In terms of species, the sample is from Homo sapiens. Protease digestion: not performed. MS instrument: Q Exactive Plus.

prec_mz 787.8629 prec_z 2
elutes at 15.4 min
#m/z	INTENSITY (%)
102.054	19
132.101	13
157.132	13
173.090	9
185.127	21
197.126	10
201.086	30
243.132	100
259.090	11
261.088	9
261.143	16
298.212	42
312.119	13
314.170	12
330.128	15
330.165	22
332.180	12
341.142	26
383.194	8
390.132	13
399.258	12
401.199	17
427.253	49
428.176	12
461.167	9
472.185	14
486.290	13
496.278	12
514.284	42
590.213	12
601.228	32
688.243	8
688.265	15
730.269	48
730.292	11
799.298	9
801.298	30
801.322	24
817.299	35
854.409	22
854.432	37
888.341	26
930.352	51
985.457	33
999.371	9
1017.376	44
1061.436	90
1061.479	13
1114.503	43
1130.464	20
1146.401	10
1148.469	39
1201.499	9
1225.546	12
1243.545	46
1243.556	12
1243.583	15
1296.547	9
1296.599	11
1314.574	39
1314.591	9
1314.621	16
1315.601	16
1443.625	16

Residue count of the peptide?
It has 15 residues.

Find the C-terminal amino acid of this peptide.
The residue is leucine or isoleucine (L/I).

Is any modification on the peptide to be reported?
No, there is none to report.

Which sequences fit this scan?
AIIESPGGEMEEAEL (0.99)

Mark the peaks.
y1 = 132.101, y2 = 261.143, y3 = 332.180, y10 = 1061.436, y11 = 1148.469, b2 = 185.127, b3 = 298.212, b4 = 427.253, b5 = 514.284, b10 = 985.457, b11 = 1114.503, b12 = 1243.545, b13 = 1314.591, b14 = 1443.625, y2-H2O = 243.132, y3-H2O = 314.170, y11-H2O = 1130.464, b5-H2O = 496.278, a2 = 157.132, a4 = 399.258, a5 = 486.290, EA-CO internal = 173.090, EA internal = 201.086, EE internal = 259.090, EM internal = 261.088, EEA-H2O internal = 312.119, EEA internal = 330.128, IES internal = 330.165, PGGE internal = 341.142, EME internal = 390.132, MEEA internal = 461.167, PGGEM internal = 472.185, PGGEME internal = 601.228, imm(E) = 102.054

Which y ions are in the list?
y1, y2, y3, y10 and y11.